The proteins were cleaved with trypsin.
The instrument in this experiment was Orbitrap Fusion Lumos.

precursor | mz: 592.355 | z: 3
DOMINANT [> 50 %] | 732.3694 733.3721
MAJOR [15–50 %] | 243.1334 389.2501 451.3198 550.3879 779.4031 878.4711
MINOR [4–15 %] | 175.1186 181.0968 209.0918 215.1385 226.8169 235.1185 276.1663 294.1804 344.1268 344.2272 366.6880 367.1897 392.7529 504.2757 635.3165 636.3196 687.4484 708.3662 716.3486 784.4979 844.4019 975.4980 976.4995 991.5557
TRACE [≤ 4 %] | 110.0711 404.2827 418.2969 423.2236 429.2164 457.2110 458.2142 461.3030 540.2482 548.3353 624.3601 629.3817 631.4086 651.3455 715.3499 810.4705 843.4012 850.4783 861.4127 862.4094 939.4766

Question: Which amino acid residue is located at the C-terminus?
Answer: Lysine, K.

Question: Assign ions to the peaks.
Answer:
y1 +K[+304.2071]	451.3198
y2 +V	550.3879
y3 +H	687.4484
y3^2	344.2272
y4 +P	784.4979
y4^2	392.7529
b1 +[+304.2071]-V	404.2827
b2 +G	461.3030
b3 +S	548.3353
b4 +C	651.3455
b5 +G	708.3662
b6 +A	779.4031
b7 +V	878.4711
b8 +L	991.5557
a7	850.4783
Imm-H	110.0711

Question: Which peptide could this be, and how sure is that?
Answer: [+304.2071]-VGSCGAVLPHVK[+304.2071] (99%)